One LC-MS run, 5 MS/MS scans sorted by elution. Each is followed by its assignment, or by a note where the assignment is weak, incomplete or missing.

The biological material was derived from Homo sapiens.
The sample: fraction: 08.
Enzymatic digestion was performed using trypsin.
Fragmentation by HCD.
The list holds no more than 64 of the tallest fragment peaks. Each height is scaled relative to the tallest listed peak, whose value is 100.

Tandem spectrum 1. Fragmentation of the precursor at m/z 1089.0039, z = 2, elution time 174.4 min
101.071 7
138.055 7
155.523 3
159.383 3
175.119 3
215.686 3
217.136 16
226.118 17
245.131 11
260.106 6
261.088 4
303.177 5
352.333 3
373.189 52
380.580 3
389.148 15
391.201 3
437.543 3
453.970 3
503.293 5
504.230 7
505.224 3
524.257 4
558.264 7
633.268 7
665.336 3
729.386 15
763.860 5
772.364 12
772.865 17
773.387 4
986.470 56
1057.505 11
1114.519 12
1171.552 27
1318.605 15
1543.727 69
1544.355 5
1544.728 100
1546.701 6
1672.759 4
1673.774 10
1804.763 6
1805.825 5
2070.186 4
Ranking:
#1 MIQMEPQFGGAPC(cam)PETVQR as its M+1 isotope | probable
Mods: carbamidomethylation on C13 | Calculated monoisotopic mass: 2174.9911 Da | Protein: Spondin-1 (SPON1, Q9HCB6) | Organism: Homo sapiens
Identified fragments:
* 175.119 = y1 +R
* 303.177 = y2 +Q
* 503.293 = y4 +TV
* 729.386 = y6 +PE
* 986.470 = y8 +PC(cam)
* 1057.505 = y9 +A
* 1114.519 = y10 +G
* 1171.552 = y11 +G
* 1318.605 = y12 +F
* 1543.727 = y14 +PQ
* 772.364 = y14^2+
* 1672.759 = y15 +E
* 245.131 = b2 +MI
* 373.189 = b3 +Q
* 504.230 = b4 +M
* 633.268 = b5 +E
* 763.860 = y14-17^2+
* 217.136 = a2
* 226.118 = PQ internal
* 260.106 = QM internal
* 261.088 = ME internal
* 389.148 = QME internal
* 558.264 = PQFGGA internal
* 101.071 = immonium Q
* 772.865 = y14^2+ isotope
* 1544.728 = y14 isotope
* 1673.774 = y15 isotope

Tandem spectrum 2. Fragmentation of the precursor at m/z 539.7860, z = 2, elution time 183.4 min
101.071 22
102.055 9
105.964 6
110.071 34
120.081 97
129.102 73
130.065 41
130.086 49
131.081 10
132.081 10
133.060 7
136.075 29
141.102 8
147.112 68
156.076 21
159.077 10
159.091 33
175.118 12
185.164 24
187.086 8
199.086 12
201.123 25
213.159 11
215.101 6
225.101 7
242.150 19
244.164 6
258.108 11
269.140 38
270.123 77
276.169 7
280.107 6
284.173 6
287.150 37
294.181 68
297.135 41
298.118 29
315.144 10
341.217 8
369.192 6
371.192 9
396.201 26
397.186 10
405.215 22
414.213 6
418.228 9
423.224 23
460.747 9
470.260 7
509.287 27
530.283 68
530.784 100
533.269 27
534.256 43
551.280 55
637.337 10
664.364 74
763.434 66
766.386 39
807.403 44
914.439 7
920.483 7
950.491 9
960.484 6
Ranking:
#1 QWVIQEFK as its M+1 isotope | probable
Mods: none | Calculated monoisotopic mass: 1076.5655 Da | Protein: Protein farnesyltransferase/geranylgeranyltransferase type-1 subunit alpha (FNTA, P49354) | Organism: Homo sapiens
Identified fragments:
* 147.112 = y1 +K
* 294.181 = y2 +F
* 423.224 = y3 +E
* 551.280 = y4 +Q
* 664.364 = y5 +I
* 763.434 = y6 +V
* 315.144 = b2 +QW
* 414.213 = b3 +V
* 129.102 = y1-18
* 130.086 = y1-17
* 276.169 = y2-18
* 405.215 = y3-18
* 533.269 = y4-18
* 534.256 = y4-17
* 297.135 = b2-18
* 298.118 = b2-17
* 396.201 = b3-18
* 397.186 = b3-17
* 509.287 = b4-18
* 766.386 = b6-18
* 914.439 = b7-17
* 101.071 = a1
* 287.150 = a2
* 530.283 = prec-18^2+
* 185.164 = VI-28 internal
* 213.159 = VI internal
* 242.150 = IQ internal
* 258.108 = QE internal
* 341.217 = VIQ internal
* 371.192 = IQE internal
* 470.260 = VIQE internal
* 102.055 = immonium E
* 120.081 = immonium F
* 159.091 = immonium W
* 530.784 = prec-18^2+ isotope

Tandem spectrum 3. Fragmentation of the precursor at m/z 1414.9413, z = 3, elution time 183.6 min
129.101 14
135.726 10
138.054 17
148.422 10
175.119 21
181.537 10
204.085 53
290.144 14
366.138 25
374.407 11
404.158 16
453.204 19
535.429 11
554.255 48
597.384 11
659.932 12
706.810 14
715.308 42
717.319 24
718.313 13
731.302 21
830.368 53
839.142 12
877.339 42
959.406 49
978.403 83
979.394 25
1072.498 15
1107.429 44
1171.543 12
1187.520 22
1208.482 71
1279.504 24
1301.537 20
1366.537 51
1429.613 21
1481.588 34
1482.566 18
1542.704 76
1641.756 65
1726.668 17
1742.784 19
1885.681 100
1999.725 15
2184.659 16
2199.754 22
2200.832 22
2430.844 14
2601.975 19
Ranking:
#1 KC(cam)DPTEVELDNQIVTATQSNIC(cam)DEDSATETC(cam)YTYDR as its M+1 isotope | favoured
#2 KC(cam)DPTEVELDNQIVTATQSN(deam)IC(cam)DEDSATETC(cam)YTYDR | outside chance
Protein: Immunoglobulin J chain (JCHAIN, P01591) | Organism: Homo sapiens
Identified fragments (best match):
* 175.119 = y1 +R
* 290.144 = y2 +D
* 453.204 = y3 +Y
* 554.255 = y4 +T
* 717.319 = y5 +Y
* 877.339 = y6 +C(cam)
* 978.403 = y7 +T
* 1107.429 = y8 +E
* 1208.482 = y9 +T
* 1279.504 = y10 +A
* 1366.537 = y11 +S
* 1481.588 = y12 +D
* 1885.681 = y15 +C(cam)DE
* 404.158 = b3 +KC(cam)D
* 731.302 = b6 +PTE
* 830.368 = b7 +V
* 959.406 = b8 +E
* 1072.498 = b9 +L
* 1187.520 = b10 +D
* 1429.613 = b12 +NQ
* 715.308 = b12^2+
* 1542.704 = b13 +I
* 1641.756 = b14 +V
* 706.810 = b12-17^2+

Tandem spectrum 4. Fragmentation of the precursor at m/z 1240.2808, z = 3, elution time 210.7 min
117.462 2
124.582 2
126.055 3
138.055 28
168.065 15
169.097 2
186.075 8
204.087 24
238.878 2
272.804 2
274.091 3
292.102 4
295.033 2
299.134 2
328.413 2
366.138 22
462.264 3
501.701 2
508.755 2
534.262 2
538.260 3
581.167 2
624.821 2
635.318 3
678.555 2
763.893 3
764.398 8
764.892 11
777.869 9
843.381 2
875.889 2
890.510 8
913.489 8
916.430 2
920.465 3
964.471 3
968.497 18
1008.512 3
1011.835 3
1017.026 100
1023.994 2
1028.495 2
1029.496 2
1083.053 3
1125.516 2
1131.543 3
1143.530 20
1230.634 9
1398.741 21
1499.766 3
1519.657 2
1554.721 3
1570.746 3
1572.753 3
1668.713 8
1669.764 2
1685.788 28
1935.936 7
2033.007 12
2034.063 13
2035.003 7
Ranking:
#1 GTAAENKENLDPSNLMPPPNQTPAPDQPFALSTVR as its M+1 isotope | probable
Mods: none | Calculated monoisotopic mass: 3716.8104 Da | Protein: Holocytochrome c-type synthase (HCCS, P53701) | Organism: Homo sapiens
Identified fragments:
* 462.264 = y4
* 890.510 = y8
* 1230.634 = y11 +PDQ
* 1398.741 = y13 +PA
* 1499.766 = y14 +T
* 968.497 = y18^2+
* 2033.007 = y19 +P
* 1017.026 = y19^2+
* 1028.495 = b10
* 1143.530 = b11 +D
* 1554.721 = b15
* 777.869 = b15^2+
* 1685.788 = b16 +M
* 843.381 = b16^2+
* 1008.512 = y19-17^2+
* 1125.516 = b11-18
* 1668.713 = b16-17
* 169.097 = PA internal
* 299.134 = PSN internal
* 534.262 = PPPNQ internal
* 538.260 = PPNQT internal
* 1029.496 = b10 isotope

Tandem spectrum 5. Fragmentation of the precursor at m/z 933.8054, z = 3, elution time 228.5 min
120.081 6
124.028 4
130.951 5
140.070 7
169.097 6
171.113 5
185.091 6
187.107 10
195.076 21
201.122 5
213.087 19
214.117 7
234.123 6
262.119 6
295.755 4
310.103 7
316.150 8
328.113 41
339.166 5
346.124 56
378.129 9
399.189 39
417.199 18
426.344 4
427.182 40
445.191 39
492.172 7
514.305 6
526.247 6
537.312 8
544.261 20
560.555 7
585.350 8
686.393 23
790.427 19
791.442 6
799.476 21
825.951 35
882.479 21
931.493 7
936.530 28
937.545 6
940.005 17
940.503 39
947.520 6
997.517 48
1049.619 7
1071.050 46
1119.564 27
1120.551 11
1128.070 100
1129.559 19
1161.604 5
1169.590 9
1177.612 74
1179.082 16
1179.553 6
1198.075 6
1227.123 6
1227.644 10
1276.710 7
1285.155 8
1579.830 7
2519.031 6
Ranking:
#1 ETDVVNFDDIASSENLLHLTANRPK as its M+1 isotope | probable
Mods: none | Calculated monoisotopic mass: 2797.3883 Da | Protein: CD2-associated protein (CD2AP, Q9Y5K6) | Organism: Homo sapiens
Identified fragments:
* 514.305 = y4
* 585.350 = y5 +A
* 686.393 = y6 +T
* 799.476 = y7 +L
* 936.530 = y8 +H
* 1049.619 = y9 +L
* 1579.830 = y14
* 790.427 = y14^2+
* 825.951 = y15^2+ +A
* 882.479 = y16^2+ +I
* 940.005 = y17^2+ +D
* 997.517 = y18^2+ +D
* 1071.050 = y19^2+ +F
* 1128.070 = y20^2+ +N
* 1177.612 = y21^2+ +V
* 1227.123 = y22^2+ +V
* 346.124 = b3 +ETD
* 445.191 = b4 +V
* 544.261 = b5 +V
* 931.493 = y17-17^2+
* 1119.564 = y20-17^2+
* 213.087 = b2-18
* 328.113 = b3-18
* 427.182 = b4-18
* 526.247 = b5-18
* 417.199 = a4
* 214.117 = VN internal
* 234.123 = NF-28 internal
* 262.119 = NF internal
* 316.150 = TDV internal
* 378.129 = FDD internal
* 492.172 = NFDD internal
* 120.081 = immonium F
* 940.503 = y17^2+ isotope